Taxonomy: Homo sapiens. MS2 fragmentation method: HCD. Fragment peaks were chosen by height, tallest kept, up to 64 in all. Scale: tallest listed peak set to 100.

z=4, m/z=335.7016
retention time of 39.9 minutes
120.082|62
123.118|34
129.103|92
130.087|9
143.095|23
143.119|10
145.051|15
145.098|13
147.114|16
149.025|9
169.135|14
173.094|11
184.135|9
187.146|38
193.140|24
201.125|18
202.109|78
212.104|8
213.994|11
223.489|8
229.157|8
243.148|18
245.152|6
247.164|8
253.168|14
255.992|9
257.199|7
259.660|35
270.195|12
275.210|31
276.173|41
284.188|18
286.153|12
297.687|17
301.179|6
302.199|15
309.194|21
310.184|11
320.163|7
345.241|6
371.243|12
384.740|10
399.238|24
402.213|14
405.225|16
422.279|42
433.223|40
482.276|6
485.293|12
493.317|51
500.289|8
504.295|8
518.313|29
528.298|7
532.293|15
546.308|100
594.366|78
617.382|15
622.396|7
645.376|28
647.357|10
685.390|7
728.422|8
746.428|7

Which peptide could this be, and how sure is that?
TLREFVTAFKK
Confidence: confident, 99%

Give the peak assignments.
Imm-F 120.08; y1-H2O 129.10; y1-NH3 130.09; y1 147.11; a2 187.15; y4^2+ 247.16; y2-H2O 257.20; y2 275.21; y5^2+ 297.69; int. TAF 320.16; b3 371.24; int. LRE 399.24; y3 422.28; int. REF 433.22; b4-H2O 482.28; y4 493.32; b4 500.29; int. REFV 532.29; int. LREF 546.31; y5 594.37; b5 647.36; b6-H2O 728.42; b6 746.43

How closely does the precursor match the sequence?
theoretical_mz=335.6988; error=+8.4 ppm.

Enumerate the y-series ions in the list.
y1, y2, y3, y4 and y5.

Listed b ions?
b3, b4, b5 and b6.

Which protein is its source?
Protein disulfide-isomerase A4 (PDIA4, P13667), residues 497 to 507.